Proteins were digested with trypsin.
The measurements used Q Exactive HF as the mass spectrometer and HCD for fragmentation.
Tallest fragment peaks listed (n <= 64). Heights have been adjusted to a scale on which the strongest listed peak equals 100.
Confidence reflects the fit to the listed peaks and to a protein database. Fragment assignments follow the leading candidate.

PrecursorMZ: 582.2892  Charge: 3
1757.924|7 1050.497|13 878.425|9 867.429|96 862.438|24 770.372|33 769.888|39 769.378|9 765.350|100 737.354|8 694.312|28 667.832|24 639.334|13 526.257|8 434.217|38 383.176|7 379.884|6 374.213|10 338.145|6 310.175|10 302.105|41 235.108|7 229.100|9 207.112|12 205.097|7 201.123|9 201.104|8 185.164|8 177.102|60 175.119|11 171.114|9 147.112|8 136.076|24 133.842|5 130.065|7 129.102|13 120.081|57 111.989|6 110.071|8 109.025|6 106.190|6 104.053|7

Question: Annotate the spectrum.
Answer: 765.350 b8, 867.429 y7, 434.217 y7++, 770.372 y6, 694.312 b7, 136.076 Imm-Y, 129.102 y1-H2O, 639.334 y5, 310.175 y2, 201.123 int LS, 878.425 b9, 229.100 int PM, 201.104 int PM-CO, 737.354 a8, 526.257 y4, 147.112 y1, 110.071 Imm-H, 104.053 Imm-M, 383.176 b8++, 338.145 b3

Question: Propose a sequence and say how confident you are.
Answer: AHELDAGAIPMLSEYK, 99%

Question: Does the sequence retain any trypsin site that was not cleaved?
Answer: No missed cleavages.

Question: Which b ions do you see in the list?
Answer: b3, b7, b8 and b9.

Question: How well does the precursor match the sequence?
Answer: Calc. m/z 582.2907, error -2.5 ppm.

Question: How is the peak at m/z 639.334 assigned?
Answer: For m/z 639.334, the assignment is y5: the last 5 residues (LSEYK), charge 1+.